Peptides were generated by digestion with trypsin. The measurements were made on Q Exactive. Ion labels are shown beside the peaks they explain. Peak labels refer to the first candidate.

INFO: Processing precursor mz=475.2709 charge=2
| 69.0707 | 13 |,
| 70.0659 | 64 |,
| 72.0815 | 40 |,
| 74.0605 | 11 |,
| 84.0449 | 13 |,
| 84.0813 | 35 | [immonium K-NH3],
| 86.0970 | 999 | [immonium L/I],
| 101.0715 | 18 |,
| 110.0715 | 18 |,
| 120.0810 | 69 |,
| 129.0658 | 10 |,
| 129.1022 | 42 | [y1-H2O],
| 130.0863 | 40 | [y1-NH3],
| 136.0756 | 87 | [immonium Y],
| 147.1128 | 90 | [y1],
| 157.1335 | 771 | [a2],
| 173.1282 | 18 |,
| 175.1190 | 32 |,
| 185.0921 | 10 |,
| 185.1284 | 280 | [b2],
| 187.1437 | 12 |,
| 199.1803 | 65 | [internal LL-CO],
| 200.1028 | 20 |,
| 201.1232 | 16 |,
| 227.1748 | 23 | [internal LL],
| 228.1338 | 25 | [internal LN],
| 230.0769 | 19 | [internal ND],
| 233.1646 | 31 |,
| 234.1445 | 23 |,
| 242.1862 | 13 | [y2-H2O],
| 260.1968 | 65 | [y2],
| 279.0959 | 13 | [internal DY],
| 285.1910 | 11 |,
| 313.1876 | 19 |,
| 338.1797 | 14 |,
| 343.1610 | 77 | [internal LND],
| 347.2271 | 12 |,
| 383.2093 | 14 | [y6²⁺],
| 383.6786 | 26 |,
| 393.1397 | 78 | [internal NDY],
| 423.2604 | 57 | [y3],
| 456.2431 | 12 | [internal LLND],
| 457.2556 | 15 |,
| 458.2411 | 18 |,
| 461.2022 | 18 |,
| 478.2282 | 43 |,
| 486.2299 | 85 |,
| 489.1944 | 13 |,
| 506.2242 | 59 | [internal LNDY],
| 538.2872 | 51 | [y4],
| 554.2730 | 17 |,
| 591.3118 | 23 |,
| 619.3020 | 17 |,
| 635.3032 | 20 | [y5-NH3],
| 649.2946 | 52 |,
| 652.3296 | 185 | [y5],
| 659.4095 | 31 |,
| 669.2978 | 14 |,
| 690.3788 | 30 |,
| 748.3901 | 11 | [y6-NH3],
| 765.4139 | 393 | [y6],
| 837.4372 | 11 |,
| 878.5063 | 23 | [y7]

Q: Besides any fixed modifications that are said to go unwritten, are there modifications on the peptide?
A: No, there is none to report.

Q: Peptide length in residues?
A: A total of 8 residues.

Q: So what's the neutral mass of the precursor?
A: Neutral mass = 2 × (m/z − 1.00728) = 948.527 Da.

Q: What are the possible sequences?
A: ALLNDYLK, probability 0.99

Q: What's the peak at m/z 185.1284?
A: It is b2 at m/z 185.1284: the first 2 residues (AL), charge 1+.

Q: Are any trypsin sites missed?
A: There are none.

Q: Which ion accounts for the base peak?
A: At m/z 86.0970 the ion is immonium L/I, which denotes the immonium ion of leucine or isoleucine.

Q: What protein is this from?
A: TIGR01620 family protein (F7D13_15405, A0ABX6ELB0, Methylocystis rosea), residues 187 to 194; number of other genes with the same peptide: 1.